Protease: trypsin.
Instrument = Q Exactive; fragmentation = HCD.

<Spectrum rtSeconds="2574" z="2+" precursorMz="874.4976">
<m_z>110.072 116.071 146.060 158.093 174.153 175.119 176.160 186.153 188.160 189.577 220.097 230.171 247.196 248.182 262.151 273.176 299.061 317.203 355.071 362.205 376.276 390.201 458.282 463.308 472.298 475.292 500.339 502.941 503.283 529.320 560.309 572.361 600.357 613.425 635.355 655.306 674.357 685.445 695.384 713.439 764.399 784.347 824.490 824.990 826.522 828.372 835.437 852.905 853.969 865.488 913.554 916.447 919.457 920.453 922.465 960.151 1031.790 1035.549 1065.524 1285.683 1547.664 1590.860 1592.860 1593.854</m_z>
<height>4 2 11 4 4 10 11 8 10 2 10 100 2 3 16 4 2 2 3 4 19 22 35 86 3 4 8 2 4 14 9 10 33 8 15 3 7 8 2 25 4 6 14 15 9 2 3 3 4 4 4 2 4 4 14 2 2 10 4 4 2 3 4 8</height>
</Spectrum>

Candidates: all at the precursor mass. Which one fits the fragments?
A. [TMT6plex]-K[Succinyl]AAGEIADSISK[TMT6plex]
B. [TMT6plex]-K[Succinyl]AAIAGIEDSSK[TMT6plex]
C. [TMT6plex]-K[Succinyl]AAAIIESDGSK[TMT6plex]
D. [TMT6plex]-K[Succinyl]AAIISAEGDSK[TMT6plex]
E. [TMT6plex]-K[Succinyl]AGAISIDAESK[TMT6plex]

D
Matched b and y ions per candidate: 6 for A, 8 for B, 7 for C, 14 for D and 5 for E.

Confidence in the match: fairly high
Ions assigned: 230.17 is cleaved tag, 463.31 is y2, 458.28 is b1, 600.36 is b3, 713.44 is b4, 376.28 is y1, 635.36 is y4, 529.32 is b2, 922.47 is y7, 572.36 is a3, 1035.55 is y8, 826.52 is b5, 685.45 is a4, 913.55 is b6, 865.49 is parent-H2O 2+, 1285.68 is b10, 764.40 is y5, 835.44 is y6